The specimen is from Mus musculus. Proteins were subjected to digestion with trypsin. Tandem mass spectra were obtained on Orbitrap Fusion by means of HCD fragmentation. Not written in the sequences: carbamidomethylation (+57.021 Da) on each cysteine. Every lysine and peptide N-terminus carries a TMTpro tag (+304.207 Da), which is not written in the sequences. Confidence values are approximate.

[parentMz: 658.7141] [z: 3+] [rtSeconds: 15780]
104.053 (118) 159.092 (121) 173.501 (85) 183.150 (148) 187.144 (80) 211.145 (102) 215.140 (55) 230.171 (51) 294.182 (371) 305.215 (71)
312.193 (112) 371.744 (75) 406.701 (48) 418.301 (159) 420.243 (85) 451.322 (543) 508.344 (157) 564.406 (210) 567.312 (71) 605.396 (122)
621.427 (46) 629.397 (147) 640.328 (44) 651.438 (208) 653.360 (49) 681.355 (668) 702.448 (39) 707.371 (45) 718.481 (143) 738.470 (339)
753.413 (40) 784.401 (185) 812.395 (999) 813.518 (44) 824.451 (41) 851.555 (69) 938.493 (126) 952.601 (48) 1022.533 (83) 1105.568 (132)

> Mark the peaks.
y1 451.322
y2 564.406
y3 651.438
y4 738.470
y5 851.555
y6 952.601
b1 420.243
b2 567.312
b3 681.355
b4 812.395
b6 1022.533
b7-H2O 1105.568
a3 653.360
a4 784.401
internal PL-CO 183.150
internal LT-CO 187.144
internal PL 211.145
internal LT 215.140
internal PLT-H2O 294.182
internal PLT 312.193
imm. M 104.053
whole tag 305.215

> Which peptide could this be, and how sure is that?
DFNMPLTISSLK
ID confidence: 99%

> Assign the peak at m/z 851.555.
m/z 851.555 is assigned as y5, that is, the last 5 residues (ISSLK), charge 1+.